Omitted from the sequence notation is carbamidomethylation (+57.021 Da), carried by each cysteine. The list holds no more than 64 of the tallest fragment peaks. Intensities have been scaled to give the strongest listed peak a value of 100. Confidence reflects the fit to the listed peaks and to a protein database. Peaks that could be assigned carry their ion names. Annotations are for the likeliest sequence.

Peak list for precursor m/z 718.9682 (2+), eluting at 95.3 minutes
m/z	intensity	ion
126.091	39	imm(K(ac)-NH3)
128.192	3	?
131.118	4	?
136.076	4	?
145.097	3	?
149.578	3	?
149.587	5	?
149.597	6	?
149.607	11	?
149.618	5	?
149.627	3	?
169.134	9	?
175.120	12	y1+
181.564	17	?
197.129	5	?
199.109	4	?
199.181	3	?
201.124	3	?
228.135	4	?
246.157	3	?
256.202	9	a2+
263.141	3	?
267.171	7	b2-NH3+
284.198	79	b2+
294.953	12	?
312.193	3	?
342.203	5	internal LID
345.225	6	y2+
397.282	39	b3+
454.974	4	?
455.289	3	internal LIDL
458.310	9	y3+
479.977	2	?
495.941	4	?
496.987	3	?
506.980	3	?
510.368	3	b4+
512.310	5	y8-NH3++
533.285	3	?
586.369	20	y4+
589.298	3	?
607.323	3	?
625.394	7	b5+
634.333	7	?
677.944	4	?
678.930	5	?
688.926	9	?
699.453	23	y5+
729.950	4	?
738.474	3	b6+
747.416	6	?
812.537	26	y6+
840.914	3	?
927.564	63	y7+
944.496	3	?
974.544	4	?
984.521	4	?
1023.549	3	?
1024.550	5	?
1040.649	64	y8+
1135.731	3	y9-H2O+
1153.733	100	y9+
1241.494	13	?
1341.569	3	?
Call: LK(ac)LIDLLQLK(ac)R (90%)
Error: +6.4 ppm
Taxon: Saccharomyces cerevisiae
Observed mass: 1435.922 Da
Residues whose order the peaks leave open: L1-K2

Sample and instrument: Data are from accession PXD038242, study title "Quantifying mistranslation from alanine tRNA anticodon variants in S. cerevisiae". The sample is from Saccharomyces cerevisiae. Recorded for this sample: material: cells; medium: medium lacking leucine and uracil. Enzyme used for proteolysis: trypsin. Instrument: Orbitrap Eclipse, HCD.